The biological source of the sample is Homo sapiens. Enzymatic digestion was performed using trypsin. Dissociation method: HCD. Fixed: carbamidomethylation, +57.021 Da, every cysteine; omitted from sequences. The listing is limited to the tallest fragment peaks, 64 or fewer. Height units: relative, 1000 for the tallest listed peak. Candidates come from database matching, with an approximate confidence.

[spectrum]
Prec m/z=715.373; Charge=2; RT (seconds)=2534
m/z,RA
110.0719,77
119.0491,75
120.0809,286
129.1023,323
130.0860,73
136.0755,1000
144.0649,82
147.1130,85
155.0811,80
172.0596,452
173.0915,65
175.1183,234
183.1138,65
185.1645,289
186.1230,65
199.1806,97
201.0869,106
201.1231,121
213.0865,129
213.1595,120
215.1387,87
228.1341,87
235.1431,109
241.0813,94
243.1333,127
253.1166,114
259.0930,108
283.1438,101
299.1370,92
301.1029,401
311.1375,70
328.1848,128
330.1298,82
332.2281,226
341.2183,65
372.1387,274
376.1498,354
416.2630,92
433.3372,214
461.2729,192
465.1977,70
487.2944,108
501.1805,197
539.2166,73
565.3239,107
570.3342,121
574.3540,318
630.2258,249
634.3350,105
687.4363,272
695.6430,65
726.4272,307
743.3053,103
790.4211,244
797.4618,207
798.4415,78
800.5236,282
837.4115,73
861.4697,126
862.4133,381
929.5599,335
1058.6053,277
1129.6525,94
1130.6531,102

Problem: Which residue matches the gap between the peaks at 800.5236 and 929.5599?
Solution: The gap amounts to 129.0363; the matching residue is glutamate (E) at residue mass 129.0426.

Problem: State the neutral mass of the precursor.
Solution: 1428.731 Da. Working: subtract the proton mass 1.00728 from the m/z, then multiply by 2.

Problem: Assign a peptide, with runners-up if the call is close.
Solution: (+42.01)-EEAEELLLEGKK (99%)

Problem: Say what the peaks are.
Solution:
mz,ion
147.1130,y1 +K
332.2281,y3 +GK
461.2729,y4 +E
574.3540,y5 +L
687.4363,y6 +L
800.5236,y7 +L
929.5599,y8 +E
1058.6053,y9 +E
1129.6525,y10 +A
565.3239,y10++
172.0596,b1 +(+42.01)-E
301.1029,b2 +E
372.1387,b3 +A
501.1805,b4 +E
630.2258,b5 +E
743.3053,b6 +L
129.1023,y1-H2O
130.0860,y1-NH3
144.0649,a1
330.1298,EAE internal
1130.6531,y10 isotope

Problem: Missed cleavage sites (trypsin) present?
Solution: 1 missed: after K11.

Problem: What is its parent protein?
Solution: Zinc finger protein 408 (ZNF408, Q9H9D4), residues 2 to 13.

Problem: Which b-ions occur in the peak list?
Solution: b1, b2, b3, b4, b5 and b6.